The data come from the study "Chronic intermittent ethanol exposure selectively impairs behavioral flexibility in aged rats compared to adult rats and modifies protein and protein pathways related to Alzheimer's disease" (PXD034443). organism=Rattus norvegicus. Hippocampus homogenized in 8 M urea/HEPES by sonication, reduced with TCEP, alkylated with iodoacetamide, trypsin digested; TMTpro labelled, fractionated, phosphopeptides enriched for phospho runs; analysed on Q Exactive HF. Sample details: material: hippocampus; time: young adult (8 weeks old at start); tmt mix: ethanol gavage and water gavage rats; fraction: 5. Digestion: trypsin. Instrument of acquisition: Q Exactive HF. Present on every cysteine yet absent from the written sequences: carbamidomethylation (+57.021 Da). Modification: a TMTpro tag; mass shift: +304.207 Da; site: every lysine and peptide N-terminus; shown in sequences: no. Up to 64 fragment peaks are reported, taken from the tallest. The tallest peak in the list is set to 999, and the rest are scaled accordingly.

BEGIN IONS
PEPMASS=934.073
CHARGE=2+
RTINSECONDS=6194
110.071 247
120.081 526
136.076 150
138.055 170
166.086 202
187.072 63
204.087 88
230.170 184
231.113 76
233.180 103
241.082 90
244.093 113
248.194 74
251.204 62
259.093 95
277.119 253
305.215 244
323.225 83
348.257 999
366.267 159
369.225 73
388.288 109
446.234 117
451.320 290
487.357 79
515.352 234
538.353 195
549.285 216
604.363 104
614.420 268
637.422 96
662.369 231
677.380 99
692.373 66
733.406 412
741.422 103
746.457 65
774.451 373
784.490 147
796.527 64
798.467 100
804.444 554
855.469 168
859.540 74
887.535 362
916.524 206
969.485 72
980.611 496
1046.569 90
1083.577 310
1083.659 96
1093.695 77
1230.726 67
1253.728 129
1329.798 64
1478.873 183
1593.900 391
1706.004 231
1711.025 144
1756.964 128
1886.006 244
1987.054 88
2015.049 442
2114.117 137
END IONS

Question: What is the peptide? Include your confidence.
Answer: PLVCLPVFVSK
How sure: almost certain, 99%

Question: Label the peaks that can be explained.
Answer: imm F at 120.081 | intact tag at 305.215 | y1 at 451.320 | a2 at 487.357 | b2 at 515.352 | y2 at 538.353 | b3 at 614.420 | y3 at 637.422 | a4 at 746.457 | b4 at 774.451 | y4 at 784.490 | a5 at 859.540 | b5 at 887.535 | y6 at 980.611 | b7 at 1083.659 | y7 at 1093.695 | b8 at 1230.726 | y8 at 1253.728 | b9 at 1329.798